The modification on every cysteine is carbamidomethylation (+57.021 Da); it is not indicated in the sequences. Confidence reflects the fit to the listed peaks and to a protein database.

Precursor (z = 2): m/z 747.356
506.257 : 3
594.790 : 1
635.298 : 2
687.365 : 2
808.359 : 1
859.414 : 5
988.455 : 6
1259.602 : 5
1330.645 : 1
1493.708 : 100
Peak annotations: b4 at 506.257 | y10^2+ at 594.790 | b5 at 635.298 | y6 at 687.365 | y8 at 859.414 | y9 at 988.455 | y11 at 1259.602 | y12 at 1330.645 | parent at 1493.708
Proposed peptides:
* YAAK[Lactyl]EGDPDQLSK: fairly confident
Molecular formula: C64H100N16O25
Matched intensity: 99%
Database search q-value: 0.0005
Protein match: Protein S100-G (S100g, P97816)
Position in protein: 17-29
Observed mass: 1492.697 Da

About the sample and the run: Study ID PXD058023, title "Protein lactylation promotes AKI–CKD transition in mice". Species sampled: Mus musculus. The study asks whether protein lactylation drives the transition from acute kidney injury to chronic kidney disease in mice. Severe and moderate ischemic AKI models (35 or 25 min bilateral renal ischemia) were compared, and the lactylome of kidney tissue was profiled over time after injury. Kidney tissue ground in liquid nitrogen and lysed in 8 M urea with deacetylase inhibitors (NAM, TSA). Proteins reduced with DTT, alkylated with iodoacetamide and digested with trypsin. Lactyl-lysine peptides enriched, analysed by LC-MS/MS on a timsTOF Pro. Conditions of this sample: material: kidney. The protease used was trypsin. Data acquired on timsTOF Pro. Multiply charged fragments may be listed at their singly charged m/z, since the data were charge-deconvoluted.